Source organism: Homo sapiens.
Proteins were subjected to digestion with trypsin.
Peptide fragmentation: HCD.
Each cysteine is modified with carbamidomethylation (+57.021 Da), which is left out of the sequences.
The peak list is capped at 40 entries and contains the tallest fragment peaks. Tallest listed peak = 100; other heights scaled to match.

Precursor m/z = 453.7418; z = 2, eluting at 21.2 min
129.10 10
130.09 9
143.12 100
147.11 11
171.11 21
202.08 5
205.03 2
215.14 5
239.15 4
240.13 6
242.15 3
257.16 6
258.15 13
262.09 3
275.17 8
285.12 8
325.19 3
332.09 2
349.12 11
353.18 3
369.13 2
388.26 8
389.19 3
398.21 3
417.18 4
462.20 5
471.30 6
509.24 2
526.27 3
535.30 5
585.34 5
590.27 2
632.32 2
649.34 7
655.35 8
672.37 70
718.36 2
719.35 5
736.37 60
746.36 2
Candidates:
1) AVSNM(+15.99)LQK (0.99)
Molecular formula: C37H67N11O13S
Calculated mass: 905.4641 Da
Explained intensity: 88%
Bonds covered: 6 of 7
From protein: Interleukin-12 subunit alpha (IL12A, P29459)
Position in protein: 47-54
Protein's organism: Homo sapiens
Neutral mass: 905.469 Da
Fragment matches:
m/z 143.12: a(2)+
m/z 672.37: y(6)-CH4SO+
m/z 736.37: y(6)+
m/z 171.11: b(2)+
m/z 258.15: b(3)+
m/z 147.11: y(1)+
m/z 349.12: SNM(+15.99) internal
m/z 129.10: y(1)-H2O+
m/z 130.09: y(1)-NH3+
m/z 388.26: y(3)+
m/z 275.17: y(2)+
m/z 649.34: y(5)+
m/z 257.16: y(2)-H2O+
m/z 471.30: y(4)-CH4SO+
m/z 240.13: b(3)-H2O+
m/z 202.08: SN internal
m/z 585.34: y(5)-CH4SO+
m/z 535.30: y(4)+
m/z 462.20: SNM(+15.99)L internal
m/z 719.35: y(6)-NH3+
m/z 389.19: M(+15.99)LQ internal
m/z 242.15: LQ internal
m/z 262.09: NM(+15.99) internal
m/z 718.36: y(6)-H2O+
m/z 632.32: b(6)+